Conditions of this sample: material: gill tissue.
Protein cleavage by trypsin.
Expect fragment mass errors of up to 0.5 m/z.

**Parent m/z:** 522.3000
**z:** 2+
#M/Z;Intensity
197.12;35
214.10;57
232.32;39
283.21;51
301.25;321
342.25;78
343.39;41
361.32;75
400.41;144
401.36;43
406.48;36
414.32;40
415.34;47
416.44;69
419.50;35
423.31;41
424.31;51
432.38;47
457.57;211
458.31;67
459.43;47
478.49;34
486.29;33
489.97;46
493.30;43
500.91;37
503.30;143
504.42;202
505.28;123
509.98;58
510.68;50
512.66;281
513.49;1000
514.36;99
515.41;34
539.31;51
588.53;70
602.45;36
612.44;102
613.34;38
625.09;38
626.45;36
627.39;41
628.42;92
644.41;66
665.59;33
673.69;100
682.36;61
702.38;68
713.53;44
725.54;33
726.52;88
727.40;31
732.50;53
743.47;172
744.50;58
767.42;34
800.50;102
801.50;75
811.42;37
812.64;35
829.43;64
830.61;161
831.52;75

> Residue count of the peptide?
10 amino acid residues.

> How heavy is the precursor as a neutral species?
By the relation M = (m/z − 1.00728) × 2, M is 1042.585 Da.

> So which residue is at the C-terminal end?
K, lysine.

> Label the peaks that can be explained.
400.41 y4; 612.44 y6; 830.61 y8; 214.10 b2; 432.38 b4; 644.41 b6; 197.12 b2-NH3; 414.32 b4-H2O; 626.45 b6-H2O; 627.39 b6-NH3; 503.30 a5; 301.25 y3 or b3; 726.52 y7-NH3 or b7-NH3; 743.47 y7 or b7; 401.36 y4 iso1; 613.34 y6 iso1; 831.52 y8 iso1

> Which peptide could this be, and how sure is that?
1) VNSMVIVPGK, very high